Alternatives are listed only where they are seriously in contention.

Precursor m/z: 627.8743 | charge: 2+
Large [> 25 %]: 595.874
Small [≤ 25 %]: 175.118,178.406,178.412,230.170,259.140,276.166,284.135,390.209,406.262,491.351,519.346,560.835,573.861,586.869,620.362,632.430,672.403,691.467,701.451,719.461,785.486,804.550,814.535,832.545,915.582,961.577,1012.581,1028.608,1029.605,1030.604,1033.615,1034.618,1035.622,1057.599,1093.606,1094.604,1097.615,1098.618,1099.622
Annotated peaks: 175.118 (y1), 259.140 (y2-NH3), 276.166 (y2), 406.262 (b1), 491.351 (a2), 519.346 (b2), 595.874 (precursor-CH4SO 2+), 632.430 (b3), 672.403 (y6-CH4SO), 691.467 (a4), 701.451 (b4-H2O), 719.461 (b4), 785.486 (y7-CH4SO), 804.550 (a5), 814.535 (b5-H2O), 832.545 (b5), 915.582 (b6-CH4SO), 961.577 (b6-H2O)
Top candidate: [+304.2071]-TILSLM[+15.9949]TR (90%)
PTMs: a TMTpro tag on the N-terminus and oxidation on M6 | Chemical formula: C48[13C]7H100N12[15N]2O16S | Theoretical neutral mass: 1253.7338 Da | Bond coverage: 7 of 7 | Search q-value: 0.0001 | From protein: ATP-citrate synthase (ACLY, P53396) | Neutral mass: 1253.734 Da | Residues whose order the peaks leave open: none

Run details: Material from Homo sapiens was analysed. Proteins were subjected to digestion with trypsin. The mass spectrometer used was Orbitrap Fusion Lumos, with HCD as the fragmentation method.